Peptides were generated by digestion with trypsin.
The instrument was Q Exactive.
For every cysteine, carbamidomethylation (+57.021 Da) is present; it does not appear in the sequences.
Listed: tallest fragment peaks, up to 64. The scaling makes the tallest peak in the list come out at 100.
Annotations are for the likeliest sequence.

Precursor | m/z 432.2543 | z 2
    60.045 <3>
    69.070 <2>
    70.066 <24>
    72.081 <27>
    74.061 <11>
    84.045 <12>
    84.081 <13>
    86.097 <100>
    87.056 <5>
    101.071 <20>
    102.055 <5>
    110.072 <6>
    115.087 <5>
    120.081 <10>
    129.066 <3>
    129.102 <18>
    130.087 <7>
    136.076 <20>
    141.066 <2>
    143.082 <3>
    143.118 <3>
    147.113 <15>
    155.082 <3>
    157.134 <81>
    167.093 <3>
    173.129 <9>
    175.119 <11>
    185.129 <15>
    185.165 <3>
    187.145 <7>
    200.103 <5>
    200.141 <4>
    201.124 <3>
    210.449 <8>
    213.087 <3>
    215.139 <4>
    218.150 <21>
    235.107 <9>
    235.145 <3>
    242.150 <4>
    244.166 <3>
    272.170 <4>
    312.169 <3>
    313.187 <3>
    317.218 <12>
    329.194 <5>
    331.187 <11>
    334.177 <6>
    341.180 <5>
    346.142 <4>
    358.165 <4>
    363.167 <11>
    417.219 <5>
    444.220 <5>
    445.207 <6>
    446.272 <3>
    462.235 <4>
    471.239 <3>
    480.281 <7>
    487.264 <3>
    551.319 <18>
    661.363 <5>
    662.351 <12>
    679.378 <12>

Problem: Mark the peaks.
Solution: immonium V (72.081), immonium Q-NH3 (84.045), immonium K-NH3 (84.081), immonium L/I (86.097), immonium Q (101.071), y1-H2O (129.102), y1-NH3 (130.087), immonium Y (136.076), y1 (147.113), a2 (157.134), b2 (185.129), QA internal (200.103), y2-H2O (200.141), y2-NH3 (201.124), y2 (218.150), AY internal (235.107), LQ internal (242.150), b3 (313.187), y3 (317.218), AYV internal (334.177), QAY internal (363.167), QAYV internal (462.235), y4 (480.281), y5 (551.319), y6-NH3 (662.351), y6 (679.378)

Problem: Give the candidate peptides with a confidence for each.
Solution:
  ALQAYVAK | 0.99